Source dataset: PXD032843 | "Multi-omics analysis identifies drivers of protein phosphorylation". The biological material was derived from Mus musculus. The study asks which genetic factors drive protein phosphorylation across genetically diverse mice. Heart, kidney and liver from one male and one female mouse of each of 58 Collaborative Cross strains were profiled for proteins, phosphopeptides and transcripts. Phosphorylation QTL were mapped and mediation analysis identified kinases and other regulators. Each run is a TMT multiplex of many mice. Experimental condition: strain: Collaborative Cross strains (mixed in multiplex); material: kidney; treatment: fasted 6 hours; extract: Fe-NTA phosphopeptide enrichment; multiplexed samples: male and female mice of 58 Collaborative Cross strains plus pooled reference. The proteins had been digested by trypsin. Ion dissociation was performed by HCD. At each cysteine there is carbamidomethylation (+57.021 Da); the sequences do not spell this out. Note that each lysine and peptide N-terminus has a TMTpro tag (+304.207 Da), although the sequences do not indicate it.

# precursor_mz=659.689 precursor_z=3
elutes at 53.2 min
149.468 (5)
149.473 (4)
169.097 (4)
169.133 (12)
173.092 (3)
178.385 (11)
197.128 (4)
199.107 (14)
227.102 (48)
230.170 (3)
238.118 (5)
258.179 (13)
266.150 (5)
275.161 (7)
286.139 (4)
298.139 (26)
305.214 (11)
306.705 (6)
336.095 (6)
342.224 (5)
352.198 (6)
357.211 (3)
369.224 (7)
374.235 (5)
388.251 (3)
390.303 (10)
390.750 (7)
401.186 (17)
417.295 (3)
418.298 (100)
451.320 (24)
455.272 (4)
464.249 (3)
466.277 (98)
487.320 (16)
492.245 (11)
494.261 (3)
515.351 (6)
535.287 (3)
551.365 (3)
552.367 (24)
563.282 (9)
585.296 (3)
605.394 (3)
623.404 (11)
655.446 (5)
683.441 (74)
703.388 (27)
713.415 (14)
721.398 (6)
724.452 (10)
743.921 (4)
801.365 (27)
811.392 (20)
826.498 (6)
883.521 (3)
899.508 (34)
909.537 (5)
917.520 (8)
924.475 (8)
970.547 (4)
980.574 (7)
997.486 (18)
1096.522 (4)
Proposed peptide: LPPAPEAPVPGT(ph)PPPR
P(correct): 0.99
Not ruled out: none in contention
Monoisotopic mass: 1976.0457 Da
Matched intensity: 70%
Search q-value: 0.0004
Neutral mass: 1976.045 Da
Residues whose order the peaks leave open: P3-A4, P5-E6, P8-V9, P10-T12, P14-R16
Identified fragments: 169.097 [int PA] | 169.133 [int PV-CO] | 197.128 [int PV] | 199.107 [int PE-CO] | 227.102 [int PE] | 266.150 [int PPA] | 275.161 [y_5-H3PO4++] | 298.139 [int APE] | 305.214 [tag ion] | 336.095 [int PGT(ph)] | 352.198 [y_3-NH3] | 369.224 [y_3] | 390.303 [a_1] | 401.186 [y_7++] | 418.298 [b_1] | 466.277 [y_4] | 492.245 [int PPAPE] | 494.261 [int PEAPV] | 515.351 [b_2] | 563.282 [int PPAPEA] | 655.446 [a_4] | 683.441 [b_4] | 703.388 [y_7-H3PO4] | 801.365 [y_7] | 899.508 [y_9-H3PO4] | 909.537 [b_6] | 970.547 [y_10-H3PO4] | 980.574 [b_7] | 997.486 [y_9]